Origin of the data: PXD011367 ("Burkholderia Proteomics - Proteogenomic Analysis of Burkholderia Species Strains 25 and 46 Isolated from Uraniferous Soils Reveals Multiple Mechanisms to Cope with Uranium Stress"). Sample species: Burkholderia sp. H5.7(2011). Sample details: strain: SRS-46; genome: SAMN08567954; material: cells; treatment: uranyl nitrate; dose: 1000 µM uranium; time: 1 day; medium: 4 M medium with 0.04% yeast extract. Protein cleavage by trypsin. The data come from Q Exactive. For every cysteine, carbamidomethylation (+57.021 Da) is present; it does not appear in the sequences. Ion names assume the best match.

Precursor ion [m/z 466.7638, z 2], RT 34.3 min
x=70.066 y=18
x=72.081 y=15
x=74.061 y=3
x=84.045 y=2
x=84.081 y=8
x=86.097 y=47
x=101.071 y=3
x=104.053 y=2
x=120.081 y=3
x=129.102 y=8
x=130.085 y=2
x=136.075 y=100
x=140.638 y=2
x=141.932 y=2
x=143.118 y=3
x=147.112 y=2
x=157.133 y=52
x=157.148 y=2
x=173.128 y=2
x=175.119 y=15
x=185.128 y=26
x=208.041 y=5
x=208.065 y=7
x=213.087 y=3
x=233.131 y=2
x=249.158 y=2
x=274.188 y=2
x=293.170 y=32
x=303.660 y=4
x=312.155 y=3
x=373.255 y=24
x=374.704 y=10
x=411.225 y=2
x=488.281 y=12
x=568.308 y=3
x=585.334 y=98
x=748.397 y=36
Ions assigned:
  175.119 y1
  274.188 y2
  373.255 y3
  488.281 y4
  585.334 y5
  293.170 y5++
  748.397 y6
  374.704 y6++
  185.128 b2
  568.308 y5-NH3
  157.133 a2
  213.087 internal-PD
  312.155 internal-PDV
  411.225 internal-PDVV
  70.066 imm P
  72.081 imm V
  86.097 imm L/I
  136.075 imm Y
Peptide candidates:
* ALYPDVVR	0.99
Modified residues: none
Formula: C43H69N11O12
Monoisotopic mass: 931.5127 Da
Mass error: +0.4 ppm
Bond coverage: 6 of 7
Neutral mass: 931.513 Da
Residues the ladder does not order: A1-L2